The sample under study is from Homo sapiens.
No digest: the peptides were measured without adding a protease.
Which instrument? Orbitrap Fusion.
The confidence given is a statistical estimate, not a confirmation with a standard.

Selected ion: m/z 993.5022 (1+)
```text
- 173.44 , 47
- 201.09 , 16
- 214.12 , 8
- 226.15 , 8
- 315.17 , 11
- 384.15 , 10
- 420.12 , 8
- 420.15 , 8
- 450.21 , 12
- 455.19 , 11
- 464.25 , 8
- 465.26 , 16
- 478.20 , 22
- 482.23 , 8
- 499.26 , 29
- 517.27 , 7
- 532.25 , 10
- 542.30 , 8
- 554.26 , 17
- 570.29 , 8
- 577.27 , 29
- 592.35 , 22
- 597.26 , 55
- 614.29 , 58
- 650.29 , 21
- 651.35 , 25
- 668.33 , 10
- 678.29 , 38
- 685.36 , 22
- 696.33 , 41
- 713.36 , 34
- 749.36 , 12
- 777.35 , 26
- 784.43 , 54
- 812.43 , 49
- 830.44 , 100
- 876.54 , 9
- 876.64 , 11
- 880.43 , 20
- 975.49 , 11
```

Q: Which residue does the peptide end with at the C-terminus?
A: Tyrosine, written Y.

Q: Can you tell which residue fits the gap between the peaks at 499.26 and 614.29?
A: The step is 115.03; aspartate (D) has residue mass 115.03 and matches it.

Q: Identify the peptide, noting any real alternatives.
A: AAAERDVVY
Chance of being right: 0.99
Not ruled out: none

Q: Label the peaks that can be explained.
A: 651.35 [y5], 214.12 [b3], 499.26 [b5], 614.29 [b6], 713.36 [b7], 812.43 [b8], 482.23 [b5-NH3], 597.26 [b6-NH3], 696.33 [b7-NH3], 685.36 [a7], 784.43 [a8], 975.49 [parent-H2O]

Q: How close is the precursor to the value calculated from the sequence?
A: m/z (calc) = 993.5000; error = +2.2 ppm.

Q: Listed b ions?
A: b3, b5, b6, b7 and b8.